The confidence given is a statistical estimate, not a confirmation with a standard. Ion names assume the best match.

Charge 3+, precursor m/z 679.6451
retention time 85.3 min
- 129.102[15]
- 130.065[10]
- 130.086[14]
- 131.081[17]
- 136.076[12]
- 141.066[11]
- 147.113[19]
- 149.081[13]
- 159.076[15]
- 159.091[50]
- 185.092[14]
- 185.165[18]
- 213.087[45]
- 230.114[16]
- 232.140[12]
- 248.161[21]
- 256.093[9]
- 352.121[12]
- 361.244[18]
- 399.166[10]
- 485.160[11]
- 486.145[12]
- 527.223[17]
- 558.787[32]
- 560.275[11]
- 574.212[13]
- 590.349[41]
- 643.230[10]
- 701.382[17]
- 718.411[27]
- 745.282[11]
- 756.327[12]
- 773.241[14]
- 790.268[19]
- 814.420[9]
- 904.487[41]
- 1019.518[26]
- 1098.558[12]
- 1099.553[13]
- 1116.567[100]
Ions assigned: 147.113 [y1 +K] | 248.161 [y2 +T] | 361.244 [y3 +L] | 590.349 [y5 +TQ] | 718.411 [y6 +Q] | 904.487 [y7 +W] | 1019.518 [y8 +D] | 1116.567 [y9 +P] | 558.787 [y9^2+] | 159.076 [b2 +GT] | 574.212 [b6] | 129.102 [y1-H2O] | 130.086 [y1-NH3] | 701.382 [y6-NH3] | 1098.558 [y9-H2O] | 141.066 [b2-H2O] | 256.093 [b3-H2O] | 485.160 [b5-H2O] | 486.145 [b5-NH3] | 790.268 [b8-H2O] | 131.081 [a2] | 185.092 [internal PD-CO] | 213.087 [internal PD] | 230.114 [internal QT] | 399.166 [internal PDW] | 527.223 [internal PDWQ] | 756.327 [internal PDWQTQ] | 159.091 [immonium W] | 1099.553 [y9-H2O isotope]
ID: GTDNDAM[+15.9949]SLPDWQTQLTK (confidence 99%)
Modified residues: oxidation on M7 | Elemental formula: C85H133N23O33S | Precursor error: -1.1 ppm | Share of listed intensity explained: 83%

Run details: Biological source: Marchantia polymorpha. Enzyme: trypsin. Peptides were fragmented with HCD and the spectra were recorded on Orbitrap Exploris 480.